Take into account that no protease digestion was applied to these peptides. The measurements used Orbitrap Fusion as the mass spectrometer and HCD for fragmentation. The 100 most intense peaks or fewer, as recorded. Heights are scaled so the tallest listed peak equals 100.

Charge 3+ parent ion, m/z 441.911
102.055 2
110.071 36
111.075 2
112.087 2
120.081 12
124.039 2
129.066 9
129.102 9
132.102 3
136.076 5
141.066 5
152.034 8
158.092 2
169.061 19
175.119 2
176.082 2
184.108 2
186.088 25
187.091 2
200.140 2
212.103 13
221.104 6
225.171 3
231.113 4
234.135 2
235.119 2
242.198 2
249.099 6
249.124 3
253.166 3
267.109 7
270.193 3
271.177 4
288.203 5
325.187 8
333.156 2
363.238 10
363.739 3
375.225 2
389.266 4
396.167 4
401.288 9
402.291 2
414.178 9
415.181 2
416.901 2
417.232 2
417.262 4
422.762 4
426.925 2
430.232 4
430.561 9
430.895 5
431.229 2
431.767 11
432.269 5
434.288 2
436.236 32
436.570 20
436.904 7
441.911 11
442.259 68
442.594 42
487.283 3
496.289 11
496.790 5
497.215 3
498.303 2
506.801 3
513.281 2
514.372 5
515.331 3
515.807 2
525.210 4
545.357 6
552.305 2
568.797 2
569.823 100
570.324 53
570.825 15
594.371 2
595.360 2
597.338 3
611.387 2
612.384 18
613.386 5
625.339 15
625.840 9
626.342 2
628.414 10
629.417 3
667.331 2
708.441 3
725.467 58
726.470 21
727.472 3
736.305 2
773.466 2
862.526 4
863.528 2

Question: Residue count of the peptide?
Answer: Residue count: 11.

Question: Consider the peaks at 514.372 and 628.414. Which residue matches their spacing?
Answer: The residue mass of asparagine (N) is 114.043, which matches the gap of 114.042.

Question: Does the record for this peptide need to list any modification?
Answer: No, nothing to report.

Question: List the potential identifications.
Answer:
1. GQFEHPNIIRL (prob. 99%)

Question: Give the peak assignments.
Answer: 102.055 imm E | 110.071 imm H | 111.075 imm H isotope | 112.087 imm R-NH3 | 120.081 imm F | 132.102 y1+ | 158.092 a2+ | 169.061 b2-NH3+ | 184.108 internal-PN-CO | 186.088 b2+ | 187.091 b2+ isotope | 212.103 internal-PN | 235.119 internal-HP | 249.099 internal-EH-H2O | 267.109 internal-EH | 271.177 y2-NH3+ | 288.203 y2+ | 325.187 internal-PNI | 333.156 b3+ | 363.238 y6++ | 363.739 y6++ isotope | 396.167 internal-FEH-H2O | 401.288 y3+ | 402.291 y3+ isotope | 414.178 internal-FEH | 415.181 internal-FEH isotope | 431.767 y7++ | 432.269 y7++ isotope | 436.236 precursor-NH3+++ | 436.570 precursor-NH3+++ isotope | 436.904 precursor-NH3+++ 2nd isotope | 441.911 precursor+++ | 487.283 y8-H2O++ | 496.289 y8++ | 496.790 y8++ isotope | 514.372 y4+ | 569.823 y9++ | 570.324 y9++ isotope | 570.825 y9++ 2nd isotope | 594.371 internal-PNIIR | 611.387 y5-NH3+ | 625.339 y10-NH3++ | 625.840 y10-NH3++ isotope | 626.342 y10-NH3++ 2nd isotope | 628.414 y5+ | 629.417 y5+ isotope | 708.441 y6-NH3+ | 725.467 y6+ | 726.470 y6+ isotope | 727.472 y6+ 2nd isotope | 862.526 y7+ | 863.528 y7+ isotope
Apparently also in the isolation window: RLFKIDKEYL, charge 3, m/z 442.26; its peaks: 270.193 b2+ | 417.262 b3+ | 545.357 b4+ | 552.305 y4+ | 667.331 y5+ | 773.466 b6+